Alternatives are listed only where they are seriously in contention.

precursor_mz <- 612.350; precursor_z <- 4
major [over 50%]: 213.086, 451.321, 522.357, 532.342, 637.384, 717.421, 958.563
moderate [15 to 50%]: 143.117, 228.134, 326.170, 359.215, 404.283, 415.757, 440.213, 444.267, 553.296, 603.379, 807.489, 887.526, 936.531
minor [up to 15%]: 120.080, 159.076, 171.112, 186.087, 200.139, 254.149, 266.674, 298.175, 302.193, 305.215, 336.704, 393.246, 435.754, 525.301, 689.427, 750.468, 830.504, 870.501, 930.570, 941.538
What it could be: {"(tmtpro)-VQANLGAPDINIEGLDAK(tmtpro)": 0.99}
Modifications: a TMTpro tag on the N-terminus and a TMTpro tag on K18; Chemical formula: C95[13C]14H182N24[15N]4O34; Calculated mass: 2445.3724 Da; Matched intensity: 85%; Cleavages seen: 13 of 17; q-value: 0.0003; Source protein: Neuroblast differentiation-associated protein AHNAK (AHNAK, Q09666); Position in protein: 5164-5181; Measured neutral mass: 2445.371 Da
Labelled peaks:
| m/z | ion |
|---|---|
| 143.12 | internal-LG-CO |
| 171.11 | internal-LG |
| 186.09 | internal-AN |
| 200.14 | internal-NL-CO |
| 213.09 | internal-PD |
| 228.13 | internal-NL |
| 305.22 | cleaved tag |
| 326.17 | internal-PDI |
| 404.28 | b1 |
| 440.21 | internal-PDIN |
| 451.32 | y1 |
| 522.36 | y2 |
| 532.34 | b2 |
| 553.30 | internal-PDINI |
| 603.38 | b3 |
| 637.38 | y3 |
| 689.43 | a4 |
| 717.42 | b4 |
| 750.47 | y4 |
| 807.49 | y5 |
| 830.50 | b5 |
| 870.50 | b6-NH3 |
| 887.53 | b6 |
| 930.57 | a7 |
| 936.53 | y6 |
| 941.54 | b7-NH3 |
| 958.56 | b7 |

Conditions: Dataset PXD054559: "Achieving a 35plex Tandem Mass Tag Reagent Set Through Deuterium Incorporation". Taxonomy: Homo sapiens. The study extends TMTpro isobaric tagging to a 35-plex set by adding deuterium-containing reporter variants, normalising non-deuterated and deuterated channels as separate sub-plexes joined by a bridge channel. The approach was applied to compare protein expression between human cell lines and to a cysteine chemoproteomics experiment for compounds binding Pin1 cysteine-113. Experimental condition: material: cells. The digesting enzyme was trypsin. Ions fragmented via HCD.